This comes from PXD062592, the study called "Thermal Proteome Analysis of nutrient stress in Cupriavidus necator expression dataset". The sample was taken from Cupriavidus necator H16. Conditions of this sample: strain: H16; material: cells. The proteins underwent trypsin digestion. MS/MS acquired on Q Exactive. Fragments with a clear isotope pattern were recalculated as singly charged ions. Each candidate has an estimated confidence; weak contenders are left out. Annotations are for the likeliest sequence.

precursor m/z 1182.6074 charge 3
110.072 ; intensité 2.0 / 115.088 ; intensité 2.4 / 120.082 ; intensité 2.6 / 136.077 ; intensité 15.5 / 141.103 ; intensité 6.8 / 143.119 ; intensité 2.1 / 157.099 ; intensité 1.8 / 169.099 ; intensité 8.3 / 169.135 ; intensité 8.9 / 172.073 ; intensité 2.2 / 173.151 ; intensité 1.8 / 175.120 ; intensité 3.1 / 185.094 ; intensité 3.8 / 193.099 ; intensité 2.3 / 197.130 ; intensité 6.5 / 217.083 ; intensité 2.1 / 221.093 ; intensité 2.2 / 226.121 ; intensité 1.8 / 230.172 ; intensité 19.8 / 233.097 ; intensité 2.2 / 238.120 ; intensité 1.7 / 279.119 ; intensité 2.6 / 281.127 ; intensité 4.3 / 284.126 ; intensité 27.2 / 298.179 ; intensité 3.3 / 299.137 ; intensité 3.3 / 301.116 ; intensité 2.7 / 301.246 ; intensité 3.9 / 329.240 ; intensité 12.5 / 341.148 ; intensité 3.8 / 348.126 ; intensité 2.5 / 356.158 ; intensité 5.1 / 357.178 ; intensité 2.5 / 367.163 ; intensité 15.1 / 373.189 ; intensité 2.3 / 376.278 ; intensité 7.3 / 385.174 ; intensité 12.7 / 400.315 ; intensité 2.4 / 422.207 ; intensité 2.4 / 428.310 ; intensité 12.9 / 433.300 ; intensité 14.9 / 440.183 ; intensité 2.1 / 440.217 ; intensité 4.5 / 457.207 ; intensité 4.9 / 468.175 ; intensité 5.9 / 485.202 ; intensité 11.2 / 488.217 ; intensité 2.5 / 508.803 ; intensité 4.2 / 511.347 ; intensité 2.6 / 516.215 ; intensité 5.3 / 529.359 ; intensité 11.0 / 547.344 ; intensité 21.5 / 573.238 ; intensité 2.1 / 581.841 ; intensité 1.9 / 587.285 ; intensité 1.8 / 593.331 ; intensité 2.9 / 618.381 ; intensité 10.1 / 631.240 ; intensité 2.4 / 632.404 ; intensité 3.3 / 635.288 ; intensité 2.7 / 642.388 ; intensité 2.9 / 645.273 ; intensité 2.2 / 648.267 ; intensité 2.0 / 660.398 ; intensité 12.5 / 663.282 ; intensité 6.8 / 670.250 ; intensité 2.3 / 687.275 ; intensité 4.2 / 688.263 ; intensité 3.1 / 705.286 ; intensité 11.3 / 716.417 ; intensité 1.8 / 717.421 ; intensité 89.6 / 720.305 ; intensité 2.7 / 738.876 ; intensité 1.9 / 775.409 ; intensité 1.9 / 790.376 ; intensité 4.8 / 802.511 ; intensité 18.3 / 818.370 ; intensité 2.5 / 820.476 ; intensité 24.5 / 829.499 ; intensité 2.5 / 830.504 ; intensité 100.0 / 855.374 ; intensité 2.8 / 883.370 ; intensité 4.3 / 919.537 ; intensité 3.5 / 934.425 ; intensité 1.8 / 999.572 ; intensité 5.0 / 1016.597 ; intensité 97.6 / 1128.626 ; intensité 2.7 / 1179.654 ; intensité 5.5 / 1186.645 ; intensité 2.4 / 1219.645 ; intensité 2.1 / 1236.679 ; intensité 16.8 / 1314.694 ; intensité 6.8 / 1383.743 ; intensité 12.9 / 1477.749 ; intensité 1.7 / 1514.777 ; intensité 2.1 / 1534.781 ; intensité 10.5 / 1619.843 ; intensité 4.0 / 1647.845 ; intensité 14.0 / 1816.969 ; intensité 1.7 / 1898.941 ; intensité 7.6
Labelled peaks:
b6	830.50
y8	1016.60
b5	717.42
int(PAD)	284.13
y6	820.48
y3	547.34
cleaved tag	230.17
a6	802.51
y10	1236.68
immonium Y	136.08
y2	433.30
b14	1647.85
b2	428.31
y11	1383.74
int(PADT)	385.17
b1	329.24
b4	660.40
int(PSNGE)	485.20
b3	529.36
b13	1534.78
y4	618.38
int(PV-28)	169.14
int(PA)	169.10
y16	1898.94
y1	376.28
int(PA-28)	141.10
int(PADTMF)	663.28
b11	1314.69
int(PV)	197.13
y9	1179.65
int(PADTM)	516.22
int(PSNG)	356.16
y8-17	999.57
int(PSN-18)	281.13
y8^2+	508.80
a1	301.25
int(PS)	185.09
y7	919.54
int(PSN)	299.14
int(IPS)	298.18
a4	632.40
b4-18	642.39
b9	1128.63
int(NGE)	301.12
immonium F	120.08
int(MF)	279.12
b3-18	511.35
int(DTM)	348.13
a2	400.32
int(YG-28)	193.10
int(NG)	172.07
int(YG)	221.09
int(TM)	233.10
y10-17	1219.65
y12	1514.78
int(DT)	217.08
int(PSNGEY)	648.27
int(PS-28)	157.10
b12	1477.75
Putative peptide: (tmt)-VVTMGIPSNGEYGIPADTMFGYPVTTANGK(tmt) (99%)
Precursor error: +0.5 ppm
Bonds covered: 22 of 29
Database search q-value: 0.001
Organism: Cupriavidus necator